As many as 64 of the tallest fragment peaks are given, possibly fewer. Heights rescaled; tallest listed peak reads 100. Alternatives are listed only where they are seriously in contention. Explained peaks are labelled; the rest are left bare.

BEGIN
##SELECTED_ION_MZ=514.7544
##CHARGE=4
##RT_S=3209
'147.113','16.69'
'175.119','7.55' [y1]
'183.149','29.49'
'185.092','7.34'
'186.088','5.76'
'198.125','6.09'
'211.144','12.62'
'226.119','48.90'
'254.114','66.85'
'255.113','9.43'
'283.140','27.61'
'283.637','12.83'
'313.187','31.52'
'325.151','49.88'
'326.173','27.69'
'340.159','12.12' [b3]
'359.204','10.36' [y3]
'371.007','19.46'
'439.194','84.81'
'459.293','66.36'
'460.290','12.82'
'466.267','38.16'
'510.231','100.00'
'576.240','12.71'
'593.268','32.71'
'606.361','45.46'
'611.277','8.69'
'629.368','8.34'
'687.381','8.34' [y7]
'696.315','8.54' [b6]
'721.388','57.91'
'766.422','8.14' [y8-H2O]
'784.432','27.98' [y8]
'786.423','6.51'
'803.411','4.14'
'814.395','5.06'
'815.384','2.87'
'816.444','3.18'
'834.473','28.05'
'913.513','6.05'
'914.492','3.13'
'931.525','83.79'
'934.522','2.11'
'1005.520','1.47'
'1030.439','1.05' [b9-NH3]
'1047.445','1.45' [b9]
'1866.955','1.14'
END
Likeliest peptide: NPQMPQYTSPQPGSALSPR
Confidence: good, 90%
Chemical formula: C88H138N26O29S
Calculated monoisotopic mass: 2054.9844 Da
Explained intensity: 8%
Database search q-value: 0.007
From protein: AT-rich interactive domain-containing protein 1A (Arid1a, A2BH40)
Position in protein: 757-775
Protein's organism: Mus musculus
Order not fixed by the main ion series: N1-Q3, M4-Q6, Y7-S9, P10-Q11, G13-L16, S17-P18

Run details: The sample was sourced from Mus musculus. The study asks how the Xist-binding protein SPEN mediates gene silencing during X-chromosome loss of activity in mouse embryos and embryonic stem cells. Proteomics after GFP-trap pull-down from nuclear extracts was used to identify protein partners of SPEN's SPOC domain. Sample conditions: material: nuclear extract; extract: GFP-trap immunoprecipitate. The enzyme used for digestion was trypsin. Instrument = Q Exactive HF-X; fragmentation = HCD.